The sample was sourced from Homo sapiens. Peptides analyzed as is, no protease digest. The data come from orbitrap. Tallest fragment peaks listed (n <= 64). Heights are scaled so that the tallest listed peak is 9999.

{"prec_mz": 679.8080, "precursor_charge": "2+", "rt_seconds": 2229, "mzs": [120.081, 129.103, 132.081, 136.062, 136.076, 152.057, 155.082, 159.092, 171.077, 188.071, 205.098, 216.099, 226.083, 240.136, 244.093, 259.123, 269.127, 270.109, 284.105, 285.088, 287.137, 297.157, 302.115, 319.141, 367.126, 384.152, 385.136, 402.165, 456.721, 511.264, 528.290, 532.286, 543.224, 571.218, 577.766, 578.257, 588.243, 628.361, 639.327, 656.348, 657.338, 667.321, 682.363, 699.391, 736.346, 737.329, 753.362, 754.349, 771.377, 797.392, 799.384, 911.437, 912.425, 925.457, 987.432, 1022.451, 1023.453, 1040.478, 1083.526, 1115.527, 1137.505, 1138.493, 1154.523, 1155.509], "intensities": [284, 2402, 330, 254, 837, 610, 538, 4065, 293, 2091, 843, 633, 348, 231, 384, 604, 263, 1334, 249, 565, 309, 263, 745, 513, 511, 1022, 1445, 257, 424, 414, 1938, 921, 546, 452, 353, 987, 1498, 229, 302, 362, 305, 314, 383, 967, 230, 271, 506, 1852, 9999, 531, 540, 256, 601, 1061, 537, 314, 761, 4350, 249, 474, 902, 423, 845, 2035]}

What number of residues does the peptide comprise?
It contains 11 residues.

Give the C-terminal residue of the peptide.
Tryptophan, written W.

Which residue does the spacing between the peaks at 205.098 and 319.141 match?
It works out to 114.043, which fits asparagine (N) (residue mass 114.043).

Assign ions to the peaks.
771.38  b6
1040.48  b9
159.09  imm(W)
528.29  b4
754.35  b6-NH3
588.24  y5
385.14  int. DPGD
270.11  int. DPG
925.46  b8
384.15  int. PGDN
1137.51  b10-NH3
1154.52  b10
205.10  y1
1023.45  b9-NH3
302.12  y2-NH3
216.10  a2
155.08  int. PG
987.43  y8
319.14  y2
753.36  b6-H2O
1115.53  y9
571.22  y5-NH3
511.26  b4-NH3
244.09  b2
656.35  b5
577.77  b10^2+
226.08  b2-H2O
639.33  b5-NH3

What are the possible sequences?
NEKRQDPGDNW
Probability correct: 99%
Next best: -

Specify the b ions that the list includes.
b2, b4, b5, b6, b8, b9 and b10.

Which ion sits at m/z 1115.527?
Peak m/z 1115.527 -> y9: the last 9 residues (KRQDPGDNW), charge 1+.

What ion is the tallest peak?
The peak at m/z 771.377 is b6: the first 6 residues (NEKRQD), charge 1+.